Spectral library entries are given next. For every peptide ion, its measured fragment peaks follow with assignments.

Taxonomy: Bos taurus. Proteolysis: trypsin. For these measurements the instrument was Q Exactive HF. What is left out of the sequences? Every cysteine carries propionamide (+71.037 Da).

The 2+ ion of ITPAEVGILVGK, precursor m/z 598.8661
491.802[100] y10++,86.097[61] L/I immonium,237.124[54],885.533[31] y9,
187.144[30] a2,169.097[29] int PA,982.586[26] y10,215.139[25] b2,
814.500[22] y8,136.076[22],120.081[21],298.139[21] int PAE,
586.392[20] y6,685.461[19] y7,643.315[16],204.134[15] y2,
141.102[15] int PA-CO,84.045[13] E-H2O immonium,110.072[12],129.102[12] y1-H2O,
147.114[11] y1,84.081[11] K-NH3 immonium,303.201[11] y3,185.129[10],
235.120[10],397.210[9] int PAEV,303.557[9],416.284[9] y4,
142.123[9],130.087[8] y1-NH3,932.781[7],265.118[7],
101.071[6],796.493[6] y8-H2O,192.918[6],567.320[6],
240.137[6],368.816[6],818.760[6],348.183[6],
542.318[6] y11++,237.103[6],182.298[6],223.110[6],
175.119[5],149.212[5],257.138[5],482.794[5] y10-H2O++,
222.848[5],159.091[5],267.741[5],232.245[5],
240.726[5]
Conf.: very high

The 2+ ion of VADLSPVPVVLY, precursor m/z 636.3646
182.081[100] y1,296.197[93] int VPV,295.164[87] y2,197.128[63] int PV,
682.376[54] b7,136.075[50] Y immonium,878.496[45] b9,286.139[41] b3,
390.217[37],213.159[36] int VL,165.055[35],185.164[33] int VL-CO,
169.133[31] int PV-CO,409.281[28] int PVVL,393.250[25] int PVPV,171.113[25] b2,
590.354[22] y5,583.306[22] b6,492.317[21] int PVPVV,486.253[21] b5,
131.081[19],143.117[19] a2,274.104[19],977.566[18] b10,
187.107[16],256.092[16],373.169[15],371.228[14] a4,
147.112[14],159.077[13],482.259[12],129.102[12],
355.160[12],369.176[12],468.245[12] b5-H2O,258.142[11] a3,
381.284[11],664.360[11] b7-H2O,399.224[11] b4,284.160[10] int SPV,
201.123[10] int LS,345.176[10],661.304[10],120.081[10],
605.399[9] int PVPVVL,579.348[9],779.425[9] b8,767.384[9],
101.071[8],565.296[8] b6-H2O,860.487[8] b9-H2O,394.238[8],
717.845[8],215.102[7],660.805[7],395.264[7] int VPVV,
439.752[7],257.161[7],781.441[7],608.340[7],
387.186[7] int ADLS,480.281[7],717.345[6],569.294[6]
Conf.: very high

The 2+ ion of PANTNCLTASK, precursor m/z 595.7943
352.204[100],204.133[91],141.102[88] a2,169.097[86] b2,
147.113[60] y1,369.176[55],244.093[55],351.203[54],
1022.491[51] y9,129.102[51] y1-H2O,212.968[43],467.231[42],
120.081[40],234.145[38] y2,364.171[35],283.139[34] b3,
84.081[33] K-NH3 immonium,1093.520[28] y10,519.310[24] y5,305.180[24] y3,
577.278[23],807.405[23] y7,86.097[21] L/I immonium,406.229[20] y4,
130.086[19] y1-NH3,587.281[18] precursor-NH3++,449.187[17],908.459[16] y8,
243.324[15],110.071[15],421.189[14],363.679[14],
319.694[14],677.986[14],335.222[14],136.470[13]
Conf.: very high